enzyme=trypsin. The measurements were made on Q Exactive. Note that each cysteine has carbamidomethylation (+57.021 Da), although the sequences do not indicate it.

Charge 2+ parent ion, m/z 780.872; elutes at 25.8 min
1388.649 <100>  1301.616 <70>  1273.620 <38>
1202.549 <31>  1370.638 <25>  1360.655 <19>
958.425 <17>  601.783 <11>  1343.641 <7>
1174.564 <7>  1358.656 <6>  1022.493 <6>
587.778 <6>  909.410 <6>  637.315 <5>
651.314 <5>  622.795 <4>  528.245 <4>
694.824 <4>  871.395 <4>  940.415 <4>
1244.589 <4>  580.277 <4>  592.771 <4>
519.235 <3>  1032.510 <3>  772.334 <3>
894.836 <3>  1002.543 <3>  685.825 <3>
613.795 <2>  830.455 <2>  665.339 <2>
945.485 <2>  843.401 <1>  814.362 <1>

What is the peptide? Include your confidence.
SGPDSDGRVSPFVSPG (almost certain)

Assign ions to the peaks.
  519.24 b11-18^2+
  528.25 b11^2+
  592.77 b12-18^2+
  601.78 b12^2+
  651.31 b13^2+
  685.83 b14-18^2+
  694.82 b14^2+
  772.33 b8
  843.40 a9
  871.40 b9
  940.42 b10-18
  958.43 b10
  1002.54 y10
  1202.55 b12
  1273.62 a13
  1301.62 b13
  1360.66 a14
  1370.64 b14-18
  1388.65 b14

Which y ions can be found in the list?
y10.

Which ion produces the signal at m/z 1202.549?
Peak m/z 1202.549 -> b12: the first 12 residues (SGPDSDGRVSPF), charge 1+.

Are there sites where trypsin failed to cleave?
After R8; 1 in total.